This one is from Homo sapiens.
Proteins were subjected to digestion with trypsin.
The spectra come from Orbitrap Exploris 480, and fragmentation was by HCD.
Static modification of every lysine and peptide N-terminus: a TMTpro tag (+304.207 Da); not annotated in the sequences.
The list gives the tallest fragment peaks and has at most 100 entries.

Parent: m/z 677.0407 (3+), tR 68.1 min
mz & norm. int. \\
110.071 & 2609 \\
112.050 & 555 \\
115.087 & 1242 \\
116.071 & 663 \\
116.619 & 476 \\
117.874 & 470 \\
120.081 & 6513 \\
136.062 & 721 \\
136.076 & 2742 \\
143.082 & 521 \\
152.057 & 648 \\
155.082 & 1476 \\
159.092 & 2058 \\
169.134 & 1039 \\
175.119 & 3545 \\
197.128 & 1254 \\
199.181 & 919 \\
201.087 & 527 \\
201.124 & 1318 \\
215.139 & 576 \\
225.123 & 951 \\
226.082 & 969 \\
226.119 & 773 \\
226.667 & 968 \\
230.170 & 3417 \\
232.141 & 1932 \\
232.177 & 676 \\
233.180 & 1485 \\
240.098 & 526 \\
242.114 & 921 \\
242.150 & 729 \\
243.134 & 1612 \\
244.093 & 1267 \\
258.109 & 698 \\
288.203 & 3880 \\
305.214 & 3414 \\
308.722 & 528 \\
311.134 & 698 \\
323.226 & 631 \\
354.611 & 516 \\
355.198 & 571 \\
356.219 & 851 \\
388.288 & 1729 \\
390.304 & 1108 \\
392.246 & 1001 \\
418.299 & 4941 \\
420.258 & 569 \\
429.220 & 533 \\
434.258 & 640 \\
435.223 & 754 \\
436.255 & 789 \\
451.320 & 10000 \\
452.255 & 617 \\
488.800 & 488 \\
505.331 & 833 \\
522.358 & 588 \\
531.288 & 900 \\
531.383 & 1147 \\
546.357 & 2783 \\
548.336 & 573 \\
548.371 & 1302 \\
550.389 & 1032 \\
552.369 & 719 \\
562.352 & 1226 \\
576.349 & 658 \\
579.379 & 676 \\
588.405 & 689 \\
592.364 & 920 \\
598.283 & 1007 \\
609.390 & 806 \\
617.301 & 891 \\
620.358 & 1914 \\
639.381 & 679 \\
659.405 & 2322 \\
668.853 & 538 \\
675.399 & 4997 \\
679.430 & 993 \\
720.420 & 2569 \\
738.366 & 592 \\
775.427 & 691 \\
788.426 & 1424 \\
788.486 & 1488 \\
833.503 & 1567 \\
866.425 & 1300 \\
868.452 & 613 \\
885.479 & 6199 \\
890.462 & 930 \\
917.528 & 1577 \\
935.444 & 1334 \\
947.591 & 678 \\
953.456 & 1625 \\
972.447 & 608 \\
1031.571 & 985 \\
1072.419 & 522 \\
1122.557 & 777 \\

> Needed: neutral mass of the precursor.
It is 2028.100 Da, since (m/z − 1.00728) × 3 gives that value.

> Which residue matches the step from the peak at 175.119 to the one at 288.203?
Spacing 113.084 -> leucine or isoleucine (L/I), residue mass 113.084.

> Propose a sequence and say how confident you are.
IQELENLPGSLAGDLR (0.99)

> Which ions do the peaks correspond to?
175.12 (y1), 242.11 (PGS internal), 242.15 (LAG internal), 244.09 (AGD internal), 288.20 (y2), 305.21 (cleaved tag), 355.20 (LPGS internal), 390.30 (a1), 418.30 (b1), 531.29 (y5), 546.36 (b2), 675.40 (b3), 788.43 (y8), 788.49 (b4), 868.45 (y9-NH3), 885.48 (y9), 917.53 (b5), 1031.57 (b6)

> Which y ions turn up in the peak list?
y1, y2, y5, y8 and y9.

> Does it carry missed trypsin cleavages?
None present.